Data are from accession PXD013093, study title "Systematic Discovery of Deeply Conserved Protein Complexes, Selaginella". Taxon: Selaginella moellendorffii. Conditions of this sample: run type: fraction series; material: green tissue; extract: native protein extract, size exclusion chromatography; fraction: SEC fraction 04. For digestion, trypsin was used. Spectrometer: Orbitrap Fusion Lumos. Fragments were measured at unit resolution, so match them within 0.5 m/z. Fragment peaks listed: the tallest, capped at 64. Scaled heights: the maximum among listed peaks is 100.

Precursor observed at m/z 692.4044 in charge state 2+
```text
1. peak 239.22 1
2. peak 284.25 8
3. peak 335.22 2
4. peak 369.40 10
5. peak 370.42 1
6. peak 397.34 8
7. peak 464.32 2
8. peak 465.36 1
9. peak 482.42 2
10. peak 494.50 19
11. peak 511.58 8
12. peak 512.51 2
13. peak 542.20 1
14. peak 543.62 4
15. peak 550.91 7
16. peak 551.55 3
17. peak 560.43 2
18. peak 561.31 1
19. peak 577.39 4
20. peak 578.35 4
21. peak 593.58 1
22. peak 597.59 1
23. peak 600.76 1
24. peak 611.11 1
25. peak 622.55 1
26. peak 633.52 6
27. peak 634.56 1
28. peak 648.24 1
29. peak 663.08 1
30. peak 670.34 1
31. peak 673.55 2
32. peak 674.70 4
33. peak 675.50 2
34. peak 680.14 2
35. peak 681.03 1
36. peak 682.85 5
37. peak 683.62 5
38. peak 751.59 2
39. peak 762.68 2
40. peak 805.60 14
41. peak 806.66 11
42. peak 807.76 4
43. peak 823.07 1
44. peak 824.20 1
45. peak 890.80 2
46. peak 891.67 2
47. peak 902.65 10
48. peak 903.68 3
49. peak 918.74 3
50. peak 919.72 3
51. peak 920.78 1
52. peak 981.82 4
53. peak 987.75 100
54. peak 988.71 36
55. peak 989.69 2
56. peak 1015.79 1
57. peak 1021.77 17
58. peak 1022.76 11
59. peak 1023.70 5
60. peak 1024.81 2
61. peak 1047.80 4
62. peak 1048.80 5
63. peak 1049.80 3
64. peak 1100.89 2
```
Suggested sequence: LGIIPQEPTLFR (90%)
Modifications: none
Formula: C65H106N16O17
Mass error: +1.5 ppm
Matched intensity: 54%
Cleavages seen: 5 of 11
Neutral mass: 1382.794 Da
Residues whose order the peaks leave open: L1-I3, P8-R12
Annotation: y5 (633.52), y6 (762.68), y8 (987.75), y9^2 (550.91), b3 (284.25), b4 (397.34), b5 (494.50), b7 (751.59), a4 (369.40), prec-H2O^2 (683.62), y5 isotope (634.56), y8 isotope (988.71)